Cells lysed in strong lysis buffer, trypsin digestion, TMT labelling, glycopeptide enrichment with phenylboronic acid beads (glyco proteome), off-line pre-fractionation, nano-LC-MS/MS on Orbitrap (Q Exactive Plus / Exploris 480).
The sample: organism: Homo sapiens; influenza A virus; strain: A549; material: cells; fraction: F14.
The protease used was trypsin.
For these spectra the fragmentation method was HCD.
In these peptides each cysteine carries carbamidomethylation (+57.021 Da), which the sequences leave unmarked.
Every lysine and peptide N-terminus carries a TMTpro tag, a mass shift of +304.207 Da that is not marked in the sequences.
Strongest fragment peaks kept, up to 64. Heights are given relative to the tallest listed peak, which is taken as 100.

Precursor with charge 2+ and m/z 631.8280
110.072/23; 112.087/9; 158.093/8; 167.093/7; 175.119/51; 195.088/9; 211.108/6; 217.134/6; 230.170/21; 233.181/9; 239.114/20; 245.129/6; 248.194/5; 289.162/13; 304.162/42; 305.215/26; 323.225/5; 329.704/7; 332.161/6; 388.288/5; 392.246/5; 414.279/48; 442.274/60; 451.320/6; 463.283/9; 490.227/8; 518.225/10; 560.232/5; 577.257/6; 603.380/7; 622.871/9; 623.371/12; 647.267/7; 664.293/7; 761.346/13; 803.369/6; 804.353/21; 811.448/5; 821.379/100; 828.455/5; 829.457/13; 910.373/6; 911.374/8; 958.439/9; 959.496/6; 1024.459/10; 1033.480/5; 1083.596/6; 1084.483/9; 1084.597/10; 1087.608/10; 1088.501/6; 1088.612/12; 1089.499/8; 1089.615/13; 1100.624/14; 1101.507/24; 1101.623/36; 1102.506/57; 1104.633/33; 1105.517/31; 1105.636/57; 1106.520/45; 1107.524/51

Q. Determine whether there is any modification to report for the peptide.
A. No.

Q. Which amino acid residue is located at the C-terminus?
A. Arginine, i.e. R.

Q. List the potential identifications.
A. HPFSGEER (good)

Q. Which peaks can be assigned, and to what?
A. y1 at 175.119 | y2 at 304.162 | y4 at 490.227 | y5 at 577.257 | y7 at 821.379 | b1 at 442.274 | b6 at 959.496 | y1-NH3 at 158.093 | y5-NH3 at 560.232 | y7-H2O at 803.369 | y7-NH3 at 804.353 | a1 at 414.279 | internal PFS at 332.161 | internal PFSGE at 518.225 | internal PFSGEE at 647.267 | immonium H at 110.072 | immonium R-NH3 at 112.087 | cleaved tag at 305.215

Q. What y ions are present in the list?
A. y1, y2, y4, y5 and y7.

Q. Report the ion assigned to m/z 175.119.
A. m/z: 175.119 | Ion: y1 | Description: the last residue (R), charge 1+